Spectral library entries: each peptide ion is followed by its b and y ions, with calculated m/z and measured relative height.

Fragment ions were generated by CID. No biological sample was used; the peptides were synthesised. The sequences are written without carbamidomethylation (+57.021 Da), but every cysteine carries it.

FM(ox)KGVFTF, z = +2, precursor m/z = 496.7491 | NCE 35
(166.09 m/z, 57.4) [y1]
(267.13 m/z, 70.4) [y2]
(295.11 m/z, 24.1) [b2]
(349.70 m/z, 3.7) [y6++]
(414.20 m/z, 100.0) [y3]
(423.21 m/z, 25.9) [b3]
(480.23 m/z, 11.1) [b4]
(570.29 m/z, 5.6) [y5]
(579.30 m/z, 57.4) [b5]
(698.39 m/z, 61.1) [y6]
(726.36 m/z, 77.8) [b6]
(827.41 m/z, 77.8) [b7]
(845.42 m/z, 14.8) [y7]

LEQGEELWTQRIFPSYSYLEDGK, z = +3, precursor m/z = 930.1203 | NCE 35
(371.19 m/z, 3.0) [b3]
(428.21 m/z, 2.0) [b4]
(531.24 m/z, 2.0) [y9++]
(557.26 m/z, 4.0) [b5]
(561.29 m/z, 2.0) [y5]
(579.77 m/z, 20.0) [y10++]
(653.30 m/z, 12.0) [y11++]
(686.30 m/z, 42.0) [b6]
(724.35 m/z, 7.0) [y6]
(742.38 m/z, 30.0) [b12++]
(787.90 m/z, 14.0) [y13++]
(799.38 m/z, 19.0) [b7]
(811.38 m/z, 8.0) [y7]
(815.91 m/z, 57.0) [b13++]
(851.93 m/z, 13.0) [y14++]
(864.44 m/z, 8.0) [b14++]
(902.45 m/z, 63.0) [y15++]
(907.96 m/z, 7.0) [b15++]
(974.45 m/z, 6.0) [y8]
(985.46 m/z, 11.0) [b8]
(989.49 m/z, 4.0) [b16++]
(995.49 m/z, 45.0) [y16++]
(1033.00 m/z, 4.0) [b17++]
(1052.03 m/z, 17.0) [y17++]
(1061.48 m/z, 8.0) [y9]
(1086.51 m/z, 6.0) [b9]
(1114.54 m/z, 3.0) [b18++]
(1116.55 m/z, 23.0) [y18++]
(1158.53 m/z, 100.0) [y10]
(1171.08 m/z, 3.0) [b19++]
(1181.07 m/z, 12.0) [y19++]
(1209.58 m/z, 44.0) [y20++]
(1214.57 m/z, 4.0) [b10]
(1235.60 m/z, 2.0) [b20++]
(1273.61 m/z, 30.0) [y21++]
(1293.11 m/z, 3.0) [b21++]
(1305.60 m/z, 36.0) [y11]
(1321.62 m/z, 3.0) [b22++]
(1338.13 m/z, 2.0) [y22++]
(1418.68 m/z, 5.0) [y12]
(1483.75 m/z, 4.0) [b12]
(1630.82 m/z, 7.0) [b13]

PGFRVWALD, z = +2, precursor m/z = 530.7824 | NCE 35
(247.13 m/z, 16.0) [y2]
(302.15 m/z, 1.0) [b3]
(318.17 m/z, 4.0) [y3]
(372.20 m/z, 25.0) [b6++]
(407.72 m/z, 83.0) [b7++]
(458.25 m/z, 11.0) [b4]
(464.26 m/z, 86.0) [b8++]
(482.26 m/z, 3.0) [y8++]
(504.25 m/z, 8.0) [y4]
(557.32 m/z, 14.0) [b5]
(603.31 m/z, 2.0) [y5]
(743.40 m/z, 32.0) [b6]
(759.41 m/z, 3.0) [y6]
(814.44 m/z, 100.0) [b7]
(906.48 m/z, 4.0) [y7]
(927.52 m/z, 15.0) [b8]
(963.50 m/z, 6.0) [y8]

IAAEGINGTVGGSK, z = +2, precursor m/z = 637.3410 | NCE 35
(185.13 m/z, 4.0) [b2]
(234.14 m/z, 2.0) [y2]
(256.17 m/z, 11.0) [b3]
(291.17 m/z, 6.0) [y3]
(348.19 m/z, 22.0) [y4]
(385.21 m/z, 17.0) [b4]
(442.23 m/z, 16.0) [b5]
(445.24 m/z, 2.0) [y10++]
(447.26 m/z, 14.0) [y5]
(509.76 m/z, 4.0) [y11++]
(545.28 m/z, 48.0) [y12++]
(548.30 m/z, 8.0) [y6]
(555.31 m/z, 28.0) [b6]
(580.80 m/z, 15.0) [y13++]
(605.33 m/z, 44.0) [y7]
(669.36 m/z, 13.0) [b7]
(719.37 m/z, 100.0) [y8]
(726.38 m/z, 2.0) [b8]
(827.43 m/z, 3.0) [b9]
(832.45 m/z, 22.0) [y9]
(889.47 m/z, 86.0) [y10]
(926.49 m/z, 8.0) [b10]
(983.52 m/z, 5.0) [b11]
(1018.52 m/z, 26.0) [y11]
(1040.54 m/z, 2.0) [b12]
(1089.55 m/z, 30.0) [y12]
(1127.57 m/z, 2.0) [b13]
(1160.59 m/z, 5.0) [y13]

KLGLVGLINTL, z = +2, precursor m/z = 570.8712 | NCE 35
(233.15 m/z, 17.0) [y2]
(242.19 m/z, 3.0) [b2]
(299.21 m/z, 2.0) [b3]
(341.24 m/z, 1.0) [b7++]
(347.19 m/z, 17.0) [y3]
(397.78 m/z, 2.0) [b8++]
(412.29 m/z, 29.0) [b4]
(454.80 m/z, 4.0) [b9++]
(460.28 m/z, 24.0) [y4]
(505.32 m/z, 90.0) [b10++]
(511.36 m/z, 66.0) [b5]
(630.38 m/z, 33.0) [y6]
(681.47 m/z, 78.0) [b7]
(729.45 m/z, 31.0) [y7]
(794.55 m/z, 100.0) [b8]
(842.53 m/z, 2.0) [y8]
(899.56 m/z, 6.0) [y9]
(908.59 m/z, 43.0) [b9]
(1009.64 m/z, 11.0) [b10]

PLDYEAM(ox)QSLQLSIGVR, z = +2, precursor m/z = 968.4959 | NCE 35
(274.19 m/z, 1.1) [y2]
(326.17 m/z, 21.1) [b3]
(331.21 m/z, 38.9) [y3]
(443.28 m/z, 1.1) [y8++]
(444.29 m/z, 23.3) [y4]
(489.23 m/z, 8.9) [b4]
(531.32 m/z, 100.0) [y5]
(550.82 m/z, 2.2) [y10++]
(618.28 m/z, 24.4) [b5]
(624.34 m/z, 3.3) [y11++]
(644.41 m/z, 82.2) [y6]
(659.86 m/z, 1.1) [y12++]
(689.31 m/z, 21.1) [b6]
(724.38 m/z, 2.2) [y13++]
(772.47 m/z, 72.2) [y7]
(805.91 m/z, 20.0) [y14++]
(836.35 m/z, 22.2) [b7]
(863.43 m/z, 10.0) [y15++]
(885.55 m/z, 46.7) [y8]
(919.97 m/z, 4.4) [y16++]
(972.58 m/z, 14.4) [y9]
(1051.44 m/z, 14.4) [b9]
(1100.64 m/z, 44.4) [y10]
(1164.52 m/z, 13.3) [b10]
(1247.68 m/z, 41.1) [y11]
(1292.58 m/z, 36.7) [b11]
(1318.71 m/z, 58.9) [y12]
(1405.67 m/z, 55.6) [b12]
(1447.76 m/z, 26.7) [y13]
(1492.70 m/z, 13.3) [b13]
(1605.78 m/z, 14.4) [b14]
(1610.82 m/z, 11.1) [y14]
(1662.80 m/z, 4.4) [b15]
(1725.85 m/z, 12.2) [y15]
(1761.87 m/z, 12.2) [b16]